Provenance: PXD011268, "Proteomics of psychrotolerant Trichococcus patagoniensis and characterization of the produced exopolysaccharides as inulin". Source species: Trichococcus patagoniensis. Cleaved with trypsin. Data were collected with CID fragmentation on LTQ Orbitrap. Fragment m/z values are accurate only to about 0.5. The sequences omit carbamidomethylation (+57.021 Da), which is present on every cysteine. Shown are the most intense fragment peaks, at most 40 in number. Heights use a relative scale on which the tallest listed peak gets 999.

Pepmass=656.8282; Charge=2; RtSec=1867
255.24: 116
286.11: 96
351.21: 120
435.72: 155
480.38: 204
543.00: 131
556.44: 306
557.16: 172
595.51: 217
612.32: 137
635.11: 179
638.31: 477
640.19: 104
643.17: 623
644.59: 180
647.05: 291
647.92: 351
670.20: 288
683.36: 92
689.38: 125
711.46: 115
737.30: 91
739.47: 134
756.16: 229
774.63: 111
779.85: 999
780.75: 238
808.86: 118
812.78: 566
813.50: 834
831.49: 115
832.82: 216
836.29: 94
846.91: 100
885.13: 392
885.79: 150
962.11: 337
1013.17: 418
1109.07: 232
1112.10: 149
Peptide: AEVQEIYEFGK
ID confidence: 99%
Modified residues: none; Molecular formula: C60H89N13O20; Precursor mass error: +5.5 ppm; Intensity explained: 34%; Cleavages seen: 6 of 10; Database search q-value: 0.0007; From protein: Cof subfamily protein (Haloacid dehalogenase superfamily)/HAD superfamily hydrolase (TIGR01484 family) (C8U37_102174, A0A2T5IQH3); Species: Trichococcus patagoniensis; Stretches of unproven order: A1-E2, Y7-E8, F9-K11
Fragment annotation: 351.21 y3 | 643.17 y5 | 756.16 y6 | 885.13 y7 | 1013.17 y8 | 1112.10 y9 | 556.44 y9^2 | 557.16 b5 | 670.20 b6 | 962.11 b8 | 647.92 prec-H2O^2